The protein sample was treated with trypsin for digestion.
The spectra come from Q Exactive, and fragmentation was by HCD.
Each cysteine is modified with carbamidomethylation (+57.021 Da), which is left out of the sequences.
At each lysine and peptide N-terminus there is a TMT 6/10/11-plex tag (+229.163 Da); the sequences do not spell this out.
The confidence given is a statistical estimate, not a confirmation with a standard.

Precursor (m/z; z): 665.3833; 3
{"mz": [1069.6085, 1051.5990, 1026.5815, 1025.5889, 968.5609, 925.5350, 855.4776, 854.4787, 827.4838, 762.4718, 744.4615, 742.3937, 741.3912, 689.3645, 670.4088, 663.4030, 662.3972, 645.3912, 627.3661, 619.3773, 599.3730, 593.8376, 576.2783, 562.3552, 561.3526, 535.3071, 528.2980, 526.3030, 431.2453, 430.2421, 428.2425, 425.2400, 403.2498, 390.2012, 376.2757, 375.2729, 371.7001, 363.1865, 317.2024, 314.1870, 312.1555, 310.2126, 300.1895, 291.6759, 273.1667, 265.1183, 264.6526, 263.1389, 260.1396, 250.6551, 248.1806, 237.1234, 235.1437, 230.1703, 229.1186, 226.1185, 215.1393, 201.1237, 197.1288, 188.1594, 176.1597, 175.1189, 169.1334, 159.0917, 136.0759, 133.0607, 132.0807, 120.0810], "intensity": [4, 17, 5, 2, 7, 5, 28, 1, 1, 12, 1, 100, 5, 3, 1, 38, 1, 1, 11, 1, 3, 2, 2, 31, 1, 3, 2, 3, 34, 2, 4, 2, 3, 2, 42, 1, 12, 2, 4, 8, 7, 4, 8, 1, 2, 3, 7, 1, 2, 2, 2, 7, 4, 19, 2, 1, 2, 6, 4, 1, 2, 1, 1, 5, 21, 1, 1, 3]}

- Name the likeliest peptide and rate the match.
  SNPVDILTYVTWK [confident, 99%]

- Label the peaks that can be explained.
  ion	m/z
imm(Y)	136.0759
imm(W)	159.0917
int(PV-CO)	169.1334
int(PV)	197.1288
int(VT)	201.1237
int(LT)	215.1393
int(DI)	229.1186
cleaved tag	230.1703
int(YV-CO)	235.1437
int(TY-CO)	237.1234
int(YV)	263.1389
int(TY)	265.1183
y2-NH3²⁺	273.1667
int(PVD)	312.1555
b1	317.2024
y1	376.2757
a2	403.2498
int(PVDI)	425.2400
b2	431.2453
b3	528.2980
y2	562.3552
a4	599.3730
b4	627.3661
y3-H2O	645.3912
y3	663.4030
b5	742.3937
y4-H2O	744.4615
y4	762.4718
a6	827.4838
b6	855.4776
y5	925.5350
b7	968.5609
y6	1026.5815
b8-H2O	1051.5990
b8	1069.6085

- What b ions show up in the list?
  b1, b2, b3, b4, b5, b6, b7 and b8.

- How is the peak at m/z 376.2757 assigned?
  Identity of m/z 376.2757: y1 - the last residue (K), charge 1+.